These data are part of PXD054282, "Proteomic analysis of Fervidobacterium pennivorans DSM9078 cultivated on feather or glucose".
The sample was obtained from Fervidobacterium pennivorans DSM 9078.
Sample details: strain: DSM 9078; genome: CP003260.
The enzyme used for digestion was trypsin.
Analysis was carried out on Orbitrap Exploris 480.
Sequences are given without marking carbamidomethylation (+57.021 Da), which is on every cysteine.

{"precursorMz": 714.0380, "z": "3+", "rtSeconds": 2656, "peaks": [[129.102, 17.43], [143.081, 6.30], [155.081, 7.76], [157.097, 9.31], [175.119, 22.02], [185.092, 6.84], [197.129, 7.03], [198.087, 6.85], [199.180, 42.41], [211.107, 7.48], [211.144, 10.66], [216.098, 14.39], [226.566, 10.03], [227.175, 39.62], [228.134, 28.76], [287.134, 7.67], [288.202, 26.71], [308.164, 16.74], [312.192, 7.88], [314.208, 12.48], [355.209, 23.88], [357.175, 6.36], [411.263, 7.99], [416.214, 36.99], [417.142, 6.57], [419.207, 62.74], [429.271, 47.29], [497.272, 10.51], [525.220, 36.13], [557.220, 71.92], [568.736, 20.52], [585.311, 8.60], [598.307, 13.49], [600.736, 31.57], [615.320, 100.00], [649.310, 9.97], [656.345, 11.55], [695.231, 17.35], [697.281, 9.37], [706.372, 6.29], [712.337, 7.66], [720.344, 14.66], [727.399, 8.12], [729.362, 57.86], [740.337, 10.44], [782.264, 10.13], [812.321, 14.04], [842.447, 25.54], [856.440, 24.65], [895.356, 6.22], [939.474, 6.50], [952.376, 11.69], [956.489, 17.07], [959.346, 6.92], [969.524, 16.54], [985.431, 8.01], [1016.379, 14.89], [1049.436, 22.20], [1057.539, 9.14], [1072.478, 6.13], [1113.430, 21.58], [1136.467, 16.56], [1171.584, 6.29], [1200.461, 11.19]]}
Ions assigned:
175.119	y1 +R
615.320	y5
308.164	y5++
729.362	y6 +N
842.447	y7 +L
956.489	y8 +N
1057.539	y9 +T
1171.584	y10 +N
228.134	b2 +VQ
357.175	b3 +E
727.399	b6 +KLE
856.440	b7 +E
969.524	b8 +I
706.372	b12++
712.337	y6-NH3
211.107	b2-NH3
Candidate peptides:
1. VQEKLEEINTNLNPNTQR (near certain)
Modifications: none; Elemental formula: C89H150N28O33; Calculated mass: 2139.0920 Da; Mass error: +0.1 ppm; From protein: Hydro-lyase, Fe-S type, tartrate/fumarate subfamily (Ferpe_0624, H9UB60); Organism: Fervidobacterium pennivorans; Precursor neutral mass: 2139.092 Da